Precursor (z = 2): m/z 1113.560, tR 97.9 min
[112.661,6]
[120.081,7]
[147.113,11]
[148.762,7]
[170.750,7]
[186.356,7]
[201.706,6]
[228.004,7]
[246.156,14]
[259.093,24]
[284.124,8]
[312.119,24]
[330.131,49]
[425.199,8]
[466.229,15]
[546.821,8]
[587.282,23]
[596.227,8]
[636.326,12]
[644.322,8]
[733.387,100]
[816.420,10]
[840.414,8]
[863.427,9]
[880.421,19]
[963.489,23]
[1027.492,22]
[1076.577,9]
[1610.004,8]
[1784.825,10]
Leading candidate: EEALSTGGLDLIFM(ox)PGLGFDK
P(correct): 0.90
Modified residues: oxidation on M14
Elemental formula: C100H156N22O33S
Calculated monoisotopic mass: 2225.0926 Da
Matched intensity: 76%
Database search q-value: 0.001
Protein: 5-formyltetrahydrofolate cyclo-ligase (MTHFS, P49914)
Neutral mass: 2225.105 Da
Peak labels:
[112.661,6] none
[120.081,7] imm F
[147.113,11] y1
[148.762,7] none
[170.750,7] none
[186.356,7] none
[201.706,6] none
[228.004,7] none
[246.156,14] none
[259.093,24] b2
[284.124,8] none
[312.119,24] b3-H2O
[330.131,49] b3
[425.199,8] b4-H2O
[466.229,15] y4
[546.821,8] none
[587.282,23] internal PGLGFD
[596.227,8] none
[636.326,12] y6
[644.322,8] none
[733.387,100] y7
[816.420,10] y8-CH4SO
[840.414,8] b9-H2O
[863.427,9] none
[880.421,19] y8
[963.489,23] y9-CH4SO
[1027.492,22] y9
[1076.577,9] y10-CH4SO
[1610.004,8] none
[1784.825,10] none

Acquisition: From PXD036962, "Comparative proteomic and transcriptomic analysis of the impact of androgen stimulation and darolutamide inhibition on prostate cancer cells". Sampled organism(s): Homo sapiens. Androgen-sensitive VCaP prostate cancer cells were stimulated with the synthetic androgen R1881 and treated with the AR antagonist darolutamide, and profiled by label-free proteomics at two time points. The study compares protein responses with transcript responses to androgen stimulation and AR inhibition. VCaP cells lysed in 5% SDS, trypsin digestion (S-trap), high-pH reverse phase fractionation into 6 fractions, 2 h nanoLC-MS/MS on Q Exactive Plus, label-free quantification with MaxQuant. The sample: strain: VCaP; material: prostate cancer cell line. For digestion, trypsin was used. Acquisition details: instrument Q Exactive Plus, fragmentation HCD.